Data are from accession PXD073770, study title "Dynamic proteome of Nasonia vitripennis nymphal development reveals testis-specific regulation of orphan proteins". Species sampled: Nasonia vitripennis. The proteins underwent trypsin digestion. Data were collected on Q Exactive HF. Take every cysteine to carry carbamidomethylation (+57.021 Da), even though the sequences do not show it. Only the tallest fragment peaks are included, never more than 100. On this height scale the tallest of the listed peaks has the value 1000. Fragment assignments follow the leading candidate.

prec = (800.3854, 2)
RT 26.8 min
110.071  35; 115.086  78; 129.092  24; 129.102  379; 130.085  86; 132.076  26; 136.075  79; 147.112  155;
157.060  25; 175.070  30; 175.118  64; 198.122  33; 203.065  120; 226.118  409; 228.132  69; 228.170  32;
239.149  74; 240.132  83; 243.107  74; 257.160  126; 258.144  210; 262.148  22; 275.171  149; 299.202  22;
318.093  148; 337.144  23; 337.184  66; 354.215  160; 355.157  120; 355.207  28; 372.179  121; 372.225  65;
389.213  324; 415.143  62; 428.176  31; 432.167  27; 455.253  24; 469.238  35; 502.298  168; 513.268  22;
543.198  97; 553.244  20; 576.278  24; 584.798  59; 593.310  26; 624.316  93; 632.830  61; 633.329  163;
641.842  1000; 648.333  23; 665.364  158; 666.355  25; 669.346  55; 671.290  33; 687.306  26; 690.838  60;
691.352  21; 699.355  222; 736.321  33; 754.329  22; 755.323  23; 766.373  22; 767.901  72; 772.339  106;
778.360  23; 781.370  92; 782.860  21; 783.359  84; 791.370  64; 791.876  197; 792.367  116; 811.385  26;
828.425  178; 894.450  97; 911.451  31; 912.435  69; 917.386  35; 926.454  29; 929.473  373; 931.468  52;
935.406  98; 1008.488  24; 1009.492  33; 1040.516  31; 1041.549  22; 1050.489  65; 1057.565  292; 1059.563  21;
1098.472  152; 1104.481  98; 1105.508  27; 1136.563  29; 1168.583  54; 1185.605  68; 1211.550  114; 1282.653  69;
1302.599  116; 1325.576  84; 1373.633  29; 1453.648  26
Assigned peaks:
147.112	y1
275.171	y2
389.213	y3
502.298	y4
665.364	y5
828.425	y6
929.473	y7
1057.565	y8
1185.605	y9
593.310	y9^2
641.842	y10^2
699.355	y11^2
203.065	b2
318.093	b3
415.143	b4
543.198	b5
671.290	b6
772.339	b7
935.406	b8
1098.472	b9
1211.550	b10
1325.576	b11
1453.648	b12
129.102	y1-H2O
130.085	y1-NH3
257.160	y2-H2O
258.144	y2-NH3
648.333	y5-NH3
811.385	y6-NH3
911.451	y7-H2O
912.435	y7-NH3
1168.583	y9-NH3
584.798	y9-NH3^2
632.830	y10-H2O^2
633.329	y10-NH3^2
690.838	y11-NH3^2
754.329	b7-H2O
755.323	b7-NH3
917.386	b8-H2O
175.070	a2
791.370	p-H2O^2
791.876	p-NH3^2
198.122	internal-PQ-CO
226.118	internal-PQ
228.132	internal-LN
243.107	internal-NQ
354.215	internal-PQK
469.238	internal-DPQK
136.075	imm. Y
Peptide call: SDDPQKTYYLNQK - 99%
Mods: none | Calculated monoisotopic mass: 1598.7577 Da | Precursor mass error: -0.9 ppm | Bond coverage: 11 of 12 | From protein: Heat shock protein 83 (100114164, A0A7M7G1R4) | Protein positions: 671-683 | Organism: Nasonia vitripennis